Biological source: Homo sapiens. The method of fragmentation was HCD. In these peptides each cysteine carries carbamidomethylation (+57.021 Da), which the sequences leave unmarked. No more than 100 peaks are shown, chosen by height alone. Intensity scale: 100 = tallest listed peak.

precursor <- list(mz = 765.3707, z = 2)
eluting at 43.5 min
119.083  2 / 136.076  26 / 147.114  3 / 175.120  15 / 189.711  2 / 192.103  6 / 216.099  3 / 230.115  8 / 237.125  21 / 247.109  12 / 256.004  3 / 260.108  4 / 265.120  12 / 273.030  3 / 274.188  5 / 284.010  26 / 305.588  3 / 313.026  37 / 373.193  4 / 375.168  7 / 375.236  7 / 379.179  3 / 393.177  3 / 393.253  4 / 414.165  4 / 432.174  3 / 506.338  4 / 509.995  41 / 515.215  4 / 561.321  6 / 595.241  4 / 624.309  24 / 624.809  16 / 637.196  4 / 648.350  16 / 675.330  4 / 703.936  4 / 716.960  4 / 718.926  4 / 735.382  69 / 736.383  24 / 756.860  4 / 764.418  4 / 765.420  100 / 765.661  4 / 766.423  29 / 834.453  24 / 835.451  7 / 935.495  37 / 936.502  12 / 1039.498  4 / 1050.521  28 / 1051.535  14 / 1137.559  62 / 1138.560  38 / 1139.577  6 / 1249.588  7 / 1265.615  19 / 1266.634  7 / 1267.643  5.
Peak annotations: 175.120 -> y_1 +R; 274.188 -> y_2 +V; 375.236 -> y_3 +T; 561.321 -> y_4 +W; 648.350 -> y_5 +S; 735.382 -> y_6 +S; 834.453 -> y_7 +V; 935.495 -> y_8 +T; 1050.521 -> y_9 +D; 1137.559 -> y_10 +S; 1265.615 -> y_11 +Q; 265.120 -> b_2 +YT; 393.177 -> b_3 +Q; 595.241 -> b_5 +SD; 624.309 -> y_11-H2O(2+); 675.330 -> y_12-NH3(2+); 247.109 -> b_2-H2O; 375.168 -> b_3-H2O; 237.125 -> a_2; 756.860 -> p-NH3(2+); 216.099 -> internal QS; 230.115 -> internal TQ; 432.174 -> internal TQSD; 136.076 -> Y immonium; 624.809 -> y_11-H2O(2+) isotope; 736.383 -> y_6 isotope; 835.451 -> y_7 isotope; 936.502 -> y_8 isotope; 1138.560 -> y_10 isotope
Best candidate: YTQSDTVSSWTVR (0.99)
Modifications: none; Chemical formula: C66H100N18O24; Calculated mass: 1528.7158 Da; Error: +7.2 ppm; Intensity explained: 60%; Residues whose order the peaks leave open: Y1-T2